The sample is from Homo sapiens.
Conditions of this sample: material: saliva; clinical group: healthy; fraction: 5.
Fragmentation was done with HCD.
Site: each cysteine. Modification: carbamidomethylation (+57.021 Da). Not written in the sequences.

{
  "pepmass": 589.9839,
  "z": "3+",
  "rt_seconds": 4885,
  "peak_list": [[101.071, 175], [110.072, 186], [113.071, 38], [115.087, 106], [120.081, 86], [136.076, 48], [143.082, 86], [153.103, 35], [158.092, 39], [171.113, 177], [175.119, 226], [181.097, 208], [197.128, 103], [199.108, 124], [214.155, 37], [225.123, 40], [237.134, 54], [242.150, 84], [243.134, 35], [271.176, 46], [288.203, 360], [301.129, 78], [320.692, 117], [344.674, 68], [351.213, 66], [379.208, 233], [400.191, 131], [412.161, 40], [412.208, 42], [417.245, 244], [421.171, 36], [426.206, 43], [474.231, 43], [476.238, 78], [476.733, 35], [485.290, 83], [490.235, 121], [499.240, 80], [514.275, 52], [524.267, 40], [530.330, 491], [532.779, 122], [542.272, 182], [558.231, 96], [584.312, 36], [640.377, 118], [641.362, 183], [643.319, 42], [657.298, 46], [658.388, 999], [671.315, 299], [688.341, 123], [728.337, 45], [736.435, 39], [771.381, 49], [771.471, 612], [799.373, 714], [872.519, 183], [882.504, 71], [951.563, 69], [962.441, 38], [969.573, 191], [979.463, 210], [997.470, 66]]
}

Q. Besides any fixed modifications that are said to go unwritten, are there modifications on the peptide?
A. No modification to report.

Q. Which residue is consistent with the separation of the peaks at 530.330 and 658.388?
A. The spacing of 128.058 matches glutamine (Q), whose residue mass is 128.059.

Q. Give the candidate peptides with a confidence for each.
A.
* AAVHYEQPTIQIELR - firm

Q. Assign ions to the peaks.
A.
658.388	y5
799.373	b7
771.471	y6
530.330	y4
288.203	y2
671.315	b6
417.245	y3
379.208	b4
175.119	y1
979.463	b9-H2O
181.097	internal-PT-H2O
969.573	y8
110.072	imm. H
641.362	y5-NH3
872.519	y7
542.272	b5
171.113	internal-AV
101.071	imm. Q
400.191	b7++
199.108	internal-PT
490.235	b9-H2O++
640.377	y5-H2O
320.692	y5-H2O++
115.087	a2
558.231	internal-HYEQ
143.082	b2
242.150	b3
485.290	y8++
499.240	b9++
301.129	internal-HY
951.563	y8-H2O
351.213	a4
997.470	b9
237.134	internal-VH
514.275	a5
771.381	a7
136.076	imm. Y
271.176	y2-NH3
643.319	a6
225.123	internal-IE-H2O
158.092	y1-NH3
214.155	a3
584.312	parent-NH3+++
421.171	internal-YEQ
243.134	internal-IE